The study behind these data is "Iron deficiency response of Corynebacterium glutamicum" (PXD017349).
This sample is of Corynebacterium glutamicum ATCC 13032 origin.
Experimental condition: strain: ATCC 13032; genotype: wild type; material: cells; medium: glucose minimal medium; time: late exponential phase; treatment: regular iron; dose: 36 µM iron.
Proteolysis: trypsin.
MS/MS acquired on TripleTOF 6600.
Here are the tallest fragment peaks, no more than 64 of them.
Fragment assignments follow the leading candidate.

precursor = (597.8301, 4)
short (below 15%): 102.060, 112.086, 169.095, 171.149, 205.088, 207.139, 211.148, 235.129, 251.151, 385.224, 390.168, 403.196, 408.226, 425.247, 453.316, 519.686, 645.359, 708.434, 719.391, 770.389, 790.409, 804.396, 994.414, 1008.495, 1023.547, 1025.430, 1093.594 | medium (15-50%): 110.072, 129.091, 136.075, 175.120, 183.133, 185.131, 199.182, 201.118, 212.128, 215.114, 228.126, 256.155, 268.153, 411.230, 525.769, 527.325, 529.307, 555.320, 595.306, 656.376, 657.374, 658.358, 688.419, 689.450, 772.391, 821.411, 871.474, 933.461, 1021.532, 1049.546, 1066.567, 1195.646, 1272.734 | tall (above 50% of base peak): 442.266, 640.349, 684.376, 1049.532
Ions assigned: {"175.120": "y1", "529.307": "y5", "657.374": "y6", "772.391": "y7", "871.474": "y8", "385.224": "b3", "555.320": "b5", "684.376": "b6", "821.411": "b7", "1049.532": "b9", "215.114": "y2-NH3", "425.247": "y4-NH3", "256.155": "y5-H2O^2", "640.349": "y6-NH3", "719.391": "y13-NH3^2", "804.396": "b7-NH3", "656.376": "a6", "110.072": "imm. H", "112.086": "imm. R-NH3"}
Assignment: RVEGLEHLDKLVQVDQSPIGR (prob. 0.99)
Mods: none
Formula: C103H174N32O33
Calculated mass: 2387.2921 Da
Precursor error: -0.3 ppm
Bond coverage: 10 of 20
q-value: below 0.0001
Protein match: UvrABC system protein A (uvrA, Q8NQQ0)
Species: Corynebacterium glutamicum
Order not shown by the fragments: R1-E3, G4-L5, L8-D9, K10-Q13, S17-G20